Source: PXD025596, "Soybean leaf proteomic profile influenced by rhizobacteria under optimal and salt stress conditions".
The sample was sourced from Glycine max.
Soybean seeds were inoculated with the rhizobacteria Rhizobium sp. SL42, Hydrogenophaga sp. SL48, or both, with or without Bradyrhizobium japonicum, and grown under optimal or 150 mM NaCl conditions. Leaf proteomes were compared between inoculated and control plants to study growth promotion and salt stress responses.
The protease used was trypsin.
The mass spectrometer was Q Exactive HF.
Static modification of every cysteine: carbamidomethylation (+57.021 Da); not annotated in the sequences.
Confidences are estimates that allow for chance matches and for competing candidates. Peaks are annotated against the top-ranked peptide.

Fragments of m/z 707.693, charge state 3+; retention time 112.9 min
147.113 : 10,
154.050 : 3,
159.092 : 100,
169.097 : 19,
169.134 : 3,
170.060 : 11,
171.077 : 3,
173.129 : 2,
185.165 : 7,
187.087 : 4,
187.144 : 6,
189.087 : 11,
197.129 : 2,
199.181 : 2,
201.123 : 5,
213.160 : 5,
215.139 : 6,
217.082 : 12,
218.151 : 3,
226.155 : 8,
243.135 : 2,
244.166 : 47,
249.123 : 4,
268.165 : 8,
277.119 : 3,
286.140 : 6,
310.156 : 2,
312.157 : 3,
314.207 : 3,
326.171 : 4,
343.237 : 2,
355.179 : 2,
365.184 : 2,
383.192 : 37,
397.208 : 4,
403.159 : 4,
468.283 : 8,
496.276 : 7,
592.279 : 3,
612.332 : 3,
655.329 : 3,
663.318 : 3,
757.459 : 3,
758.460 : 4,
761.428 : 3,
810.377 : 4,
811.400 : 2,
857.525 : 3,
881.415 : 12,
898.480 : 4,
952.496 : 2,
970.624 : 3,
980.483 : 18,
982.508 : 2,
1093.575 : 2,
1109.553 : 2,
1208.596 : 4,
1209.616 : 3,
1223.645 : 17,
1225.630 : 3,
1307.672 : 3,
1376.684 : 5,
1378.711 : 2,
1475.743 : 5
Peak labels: 147.113 y(1)+; 244.166 y(2)+; 343.237 y(3)+; 761.428 y(7)+; 898.480 y(8)+; 1223.645 y(11)+; 612.332 y(11)++; 217.082 b(2)+; 403.159 b(3)+; 226.155 y(2)-H2O+; 1109.553 y(10)-NH3+; 189.087 a(2)+; 169.097 int(PA); 169.134 int(VP-CO); 197.129 int(VP); 268.165 int(PAV); 286.140 int(AVD); 326.171 int(DIP); 355.179 int(WPA); 383.192 int(PAVD); 496.276 int(PAVDI); 159.092 Imm-W
Matches:
  SEWPAVDIPLDHEAFAVPK, 0.90
Chemical formula: C99H145N23O29 | Calculated mass: 2120.0579 Da | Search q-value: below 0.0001 | From protein: Purple acid phosphatase (Pap3, Q6YGT9) | Protein positions: 69-87 | Measured neutral mass: 2120.057 Da | Residues whose order the peaks leave open: S1-E2, P4-I8, P9-D11, E13-A16